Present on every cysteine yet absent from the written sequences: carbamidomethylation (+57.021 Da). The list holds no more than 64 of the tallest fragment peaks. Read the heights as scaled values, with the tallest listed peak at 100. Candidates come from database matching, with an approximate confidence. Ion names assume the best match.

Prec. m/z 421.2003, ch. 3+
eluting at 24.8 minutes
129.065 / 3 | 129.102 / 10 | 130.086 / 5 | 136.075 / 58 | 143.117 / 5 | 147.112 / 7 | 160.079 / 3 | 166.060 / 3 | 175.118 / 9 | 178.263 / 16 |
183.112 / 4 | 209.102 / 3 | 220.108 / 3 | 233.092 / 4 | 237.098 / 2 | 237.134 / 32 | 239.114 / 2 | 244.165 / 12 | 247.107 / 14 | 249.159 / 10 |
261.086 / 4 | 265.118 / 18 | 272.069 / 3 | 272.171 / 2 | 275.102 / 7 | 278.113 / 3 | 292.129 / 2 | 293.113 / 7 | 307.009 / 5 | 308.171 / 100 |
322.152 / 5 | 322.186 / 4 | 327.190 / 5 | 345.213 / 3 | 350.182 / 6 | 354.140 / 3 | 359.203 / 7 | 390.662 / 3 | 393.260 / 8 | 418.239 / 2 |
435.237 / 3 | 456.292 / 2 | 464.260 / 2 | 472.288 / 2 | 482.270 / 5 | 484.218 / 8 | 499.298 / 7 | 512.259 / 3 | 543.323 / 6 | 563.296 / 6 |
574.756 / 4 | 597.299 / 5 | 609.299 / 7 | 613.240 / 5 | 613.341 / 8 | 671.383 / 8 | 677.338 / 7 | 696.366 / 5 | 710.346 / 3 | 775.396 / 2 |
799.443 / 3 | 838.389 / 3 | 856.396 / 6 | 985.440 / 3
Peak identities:
y1: 147.11
y2: 244.17
y3: 345.21
y4: 482.27
y5: 597.30
y6: 696.37
y7: 856.40
y8: 985.44
y9++: 574.76
y1-H2O: 129.10
y1-NH3: 130.09
y4-H2O: 464.26
y7-H2O: 838.39
y8-H2O++: 484.22
a2: 249.16
int(DHT): 354.14
imm(Y): 136.08
Assignment: LYECVDHTPK (confidence 99%)
Elemental formula: C55H84N14O18S | Precursor error: -1.4 ppm | Explained intensity: 29% | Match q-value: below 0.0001 | Precursor neutral mass: 1260.579 Da | Residues the ladder does not order: none

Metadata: The sample: organism: Papio (baboon). Proteins were digested with trypsin. Run on Orbitrap Fusion Lumos, fragmented with HCD.